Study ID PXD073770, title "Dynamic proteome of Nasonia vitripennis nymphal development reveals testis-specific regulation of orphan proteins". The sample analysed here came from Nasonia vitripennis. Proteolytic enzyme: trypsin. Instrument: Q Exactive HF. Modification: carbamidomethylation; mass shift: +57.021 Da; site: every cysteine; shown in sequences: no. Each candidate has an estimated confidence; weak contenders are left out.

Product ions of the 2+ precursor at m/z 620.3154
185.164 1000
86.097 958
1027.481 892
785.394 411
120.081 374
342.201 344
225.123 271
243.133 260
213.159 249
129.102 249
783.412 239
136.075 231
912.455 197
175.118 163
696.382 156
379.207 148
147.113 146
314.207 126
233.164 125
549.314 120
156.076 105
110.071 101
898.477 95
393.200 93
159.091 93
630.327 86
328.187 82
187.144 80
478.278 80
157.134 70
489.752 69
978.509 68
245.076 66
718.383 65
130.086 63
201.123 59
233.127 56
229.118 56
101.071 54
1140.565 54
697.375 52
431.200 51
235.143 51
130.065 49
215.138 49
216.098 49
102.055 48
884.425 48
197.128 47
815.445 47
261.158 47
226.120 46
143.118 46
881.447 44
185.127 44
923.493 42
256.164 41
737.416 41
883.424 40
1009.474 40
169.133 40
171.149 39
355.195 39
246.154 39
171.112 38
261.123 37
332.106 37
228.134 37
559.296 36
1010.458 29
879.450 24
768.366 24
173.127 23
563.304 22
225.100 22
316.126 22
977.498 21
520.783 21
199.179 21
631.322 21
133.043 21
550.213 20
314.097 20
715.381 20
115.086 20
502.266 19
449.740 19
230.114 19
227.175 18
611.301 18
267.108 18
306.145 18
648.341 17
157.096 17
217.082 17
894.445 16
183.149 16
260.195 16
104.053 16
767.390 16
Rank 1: VIDESFAVGFR, probability 90%
Calculated monoisotopic mass: 1238.6295 Da
Cleavages seen: 9 of 10
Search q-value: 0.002
Protein: NADP-dependent oxidoreductase domain-containing protein (100121124, A0A7M7H2X1)
Measured neutral mass: 1238.616 Da
Order not fixed by the main ion series: G9-F10
Annotation:
- y(1), 175.12
- y(3), 379.21
- y(4), 478.28
- y(5), 549.31
- y(6), 696.38
- y(7), 783.41
- y(8), 912.46
- y(9), 1027.48
- y(10), 1140.57
- b(2), 213.16
- b(3), 328.19
- y(8)-H2O, 894.45
- y(9)-H2O, 1009.47
- y(9)-NH3, 1010.46
- a(2), 185.16
- int. VG-CO, 129.10
- int. AV-CO, 143.12
- int. VG, 157.10
- int. AV, 171.11
- int. ID-CO, 201.12
- int. ES, 217.08
- int. AVG, 228.13
- int. ID, 229.12
- int. DE, 245.08
- int. SFA, 306.15
- int. DES-H2O, 314.10
- int. DES, 332.11
- Imm-L/I, 86.10
- Imm-E, 102.06
- Imm-F, 120.08